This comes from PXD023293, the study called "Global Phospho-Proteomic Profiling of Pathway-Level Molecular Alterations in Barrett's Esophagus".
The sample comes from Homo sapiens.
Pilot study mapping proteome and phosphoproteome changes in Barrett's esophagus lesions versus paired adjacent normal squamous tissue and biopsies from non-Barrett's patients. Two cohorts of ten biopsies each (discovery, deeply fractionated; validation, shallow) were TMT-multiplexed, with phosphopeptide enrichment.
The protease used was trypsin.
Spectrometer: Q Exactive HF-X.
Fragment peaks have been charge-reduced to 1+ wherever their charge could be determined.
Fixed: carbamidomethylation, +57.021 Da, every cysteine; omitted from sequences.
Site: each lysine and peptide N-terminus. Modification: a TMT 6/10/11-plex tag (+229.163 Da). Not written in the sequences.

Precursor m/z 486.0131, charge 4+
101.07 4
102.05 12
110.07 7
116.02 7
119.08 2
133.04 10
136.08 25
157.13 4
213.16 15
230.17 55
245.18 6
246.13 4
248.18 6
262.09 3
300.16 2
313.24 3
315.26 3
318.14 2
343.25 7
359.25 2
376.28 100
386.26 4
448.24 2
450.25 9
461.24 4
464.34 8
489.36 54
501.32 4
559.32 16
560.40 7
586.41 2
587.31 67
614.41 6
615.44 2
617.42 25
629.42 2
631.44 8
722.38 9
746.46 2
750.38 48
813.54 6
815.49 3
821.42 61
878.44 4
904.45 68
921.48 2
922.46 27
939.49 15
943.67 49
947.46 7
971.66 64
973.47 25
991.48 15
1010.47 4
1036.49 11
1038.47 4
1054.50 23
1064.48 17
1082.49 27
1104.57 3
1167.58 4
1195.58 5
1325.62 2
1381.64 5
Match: GYHYATCLEGALK
Reliability: confident
Mods: only the fixed ones | Chemical formula: C82[13C]8H139N19[15N]2O24S | Calculated mass: 1940.0232 Da | Precursor error: +0.1 ppm | Explained intensity: 69% | Protein: Glutamine--fructose-6-phosphate aminotransferase [isomerizing] 1 (GFPT1, Q06210) | Residues: 564-576 | Order taken from the database: G1-Y2
Identified fragments: 102.05: immonium E | 110.07: immonium H | 133.04: immonium C(cam) | 136.08: immonium Y | 230.17: cleaved tag | 245.18: y2++ | 262.09: internal TC | 300.16: internal LEG | 359.25: y1-NH3 | 376.28: y1 | 450.25: b2 | 489.36: y2 | 559.32: a3 | 560.40: y3 | 587.31: b3 | 617.42: y4 | 722.38: a4 | 746.46: y5 | 750.38: b4 | 821.42: b5 | 904.45: b6-H2O | 922.46: b6 | 1054.50: a7 | 1064.48: b7-H2O | 1082.49: b7 | 1167.58: a8 | 1195.58: b8 | 1381.64: b10